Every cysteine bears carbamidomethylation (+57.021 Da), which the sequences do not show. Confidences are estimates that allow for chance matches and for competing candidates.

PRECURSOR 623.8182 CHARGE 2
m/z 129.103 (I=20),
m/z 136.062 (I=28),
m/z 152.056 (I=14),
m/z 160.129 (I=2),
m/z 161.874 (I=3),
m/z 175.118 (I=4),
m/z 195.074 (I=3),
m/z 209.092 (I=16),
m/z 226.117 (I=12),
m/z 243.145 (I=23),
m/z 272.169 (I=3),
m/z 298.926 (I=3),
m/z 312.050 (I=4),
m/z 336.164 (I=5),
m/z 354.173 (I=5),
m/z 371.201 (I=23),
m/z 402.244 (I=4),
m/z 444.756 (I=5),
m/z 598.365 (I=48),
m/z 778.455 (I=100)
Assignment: NKQPT(+79.97)PVNIR [very strong]
Mods: phosphorylation on T5
Elemental formula: C50H88N17O18P
Mass error: -1.0 ppm
Source protein: Chromatin target of PRMT1 protein (CHTOP, Q9Y3Y2)
Location: 29-38
Taxon: Homo sapiens
Precursor neutral mass: 1245.622 Da
Peaks accounted for: 175.118 y1, 402.244 y3, 598.365 y5, 243.145 b2, 371.201 b3, 778.455 y7-H3PO4, 226.117 b2-NH3, 354.173 b3-NH3

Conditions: The sample is from Homo sapiens. Sample conditions: material: cancer cell line. Digestion enzyme: trypsin. Instrument | Q Exactive Plus.